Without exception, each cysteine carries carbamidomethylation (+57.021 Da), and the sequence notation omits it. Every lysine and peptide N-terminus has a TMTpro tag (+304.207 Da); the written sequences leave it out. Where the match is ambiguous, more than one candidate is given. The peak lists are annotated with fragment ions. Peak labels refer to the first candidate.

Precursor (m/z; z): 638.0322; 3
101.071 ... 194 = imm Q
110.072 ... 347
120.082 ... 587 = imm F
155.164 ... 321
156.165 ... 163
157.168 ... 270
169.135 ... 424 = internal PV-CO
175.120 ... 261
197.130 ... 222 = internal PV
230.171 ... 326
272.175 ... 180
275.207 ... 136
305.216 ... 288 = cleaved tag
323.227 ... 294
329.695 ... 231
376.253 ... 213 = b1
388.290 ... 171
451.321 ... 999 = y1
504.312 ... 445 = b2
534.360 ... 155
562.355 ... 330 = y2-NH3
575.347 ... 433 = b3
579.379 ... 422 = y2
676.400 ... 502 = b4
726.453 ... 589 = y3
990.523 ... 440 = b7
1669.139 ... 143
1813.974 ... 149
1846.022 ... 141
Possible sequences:
1) AQATAQDPVFQK - high, 99%
Modified residues: only the fixed ones
Formula: C73[13C]14H140N18[15N]4O25
Monoisotopic mass: 1911.0711 Da
Bond coverage: 8 of 11
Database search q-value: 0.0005
Residues the ladder does not order: A5-D7, P8-V9

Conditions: Sample: Mus musculus. Recorded for this sample: material: medial prefrontal cortex. Cleaved with trypsin. These spectra were measured on Orbitrap Fusion Lumos.